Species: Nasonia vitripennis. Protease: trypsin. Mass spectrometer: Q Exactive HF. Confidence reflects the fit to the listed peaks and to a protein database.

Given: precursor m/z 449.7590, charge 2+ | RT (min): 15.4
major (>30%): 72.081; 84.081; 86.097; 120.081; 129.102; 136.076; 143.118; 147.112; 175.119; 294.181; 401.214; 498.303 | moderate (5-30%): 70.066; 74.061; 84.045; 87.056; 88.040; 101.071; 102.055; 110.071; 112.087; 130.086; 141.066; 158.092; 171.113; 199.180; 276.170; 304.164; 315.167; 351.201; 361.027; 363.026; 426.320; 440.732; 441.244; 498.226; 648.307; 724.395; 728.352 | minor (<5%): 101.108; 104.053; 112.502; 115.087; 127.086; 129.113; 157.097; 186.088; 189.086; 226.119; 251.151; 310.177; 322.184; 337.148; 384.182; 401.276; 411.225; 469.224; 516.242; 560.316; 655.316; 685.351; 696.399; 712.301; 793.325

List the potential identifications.
LLRDPER (85%); something else (15%)

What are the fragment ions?
70.066 (immonium P), 84.045 (immonium E-H2O), 86.097 (immonium L/I), 88.040 (immonium D), 102.055 (immonium E), 112.087 (immonium R-NH3), 129.113 (immonium R), 158.092 (y1-NH3), 175.119 (y1), 199.180 (a2), 304.164 (y2), 384.182 (y3-NH3), 401.214 (y3), 441.244 (parent-NH3++), 498.226 (y4-H2O), 498.303 (b4), 516.242 (y4), 655.316 (y5-NH3), 696.399 (a6), 724.395 (b6)

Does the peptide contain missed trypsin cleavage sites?
The number of missed sites is 1: after R3.